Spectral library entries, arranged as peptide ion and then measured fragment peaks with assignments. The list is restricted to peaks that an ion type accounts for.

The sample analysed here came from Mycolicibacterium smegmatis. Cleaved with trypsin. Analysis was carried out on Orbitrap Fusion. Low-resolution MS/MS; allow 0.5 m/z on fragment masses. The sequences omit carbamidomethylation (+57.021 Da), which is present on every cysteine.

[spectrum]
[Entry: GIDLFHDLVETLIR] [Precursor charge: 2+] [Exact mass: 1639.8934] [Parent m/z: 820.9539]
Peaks
143.12   424 <a2>; 158.12   217 <y1-NH3>; 171.13   775 <b2>
175.07   655 <y1>; 286.19   948 <b3>; 288.14   243 <y2>
371.20   258 <a4>; 399.33   317 <b4>; 502.20   518 <y4>
548.40   525 <y9++>; 678.49   314 <y11++>; 683.33   225 <b6>
798.41   328 <b7>; 843.50   739 <y7>; 911.56   254 <b8>
940.55   211 <y8-H2O>; 958.64   999 <y8>; 959.58   259 <y8 M+1>
1095.61   985 <y9>; 1096.58   580 <y9 M+1>; 1242.77   556 <y10>
1243.86   258 <y10 M+1>
Estimated probability: 99%

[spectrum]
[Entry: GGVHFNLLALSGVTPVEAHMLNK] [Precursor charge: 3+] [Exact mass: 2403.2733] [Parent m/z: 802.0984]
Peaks
261.14   316 <y2>; 471.32   226 <y8++>; 498.15   237 <b5>
505.38   265 <y4>; 612.36   324 <b6>; 642.30   415 <y5>
685.42   568 <y19+++>; 713.49   303 <y6>; 725.39   545 <b7>
731.42   275 <y20+++>; 838.49   447 <b8>; 842.45   464 <y7>
909.47   558 <b9>; 910.46   404 <b9 M+1>; 1022.62   264 <b10>
1038.60   999 <y9>; 1039.56   459 <y9 M+1>; 1139.50   272 <y10>
Estimated probability: 99%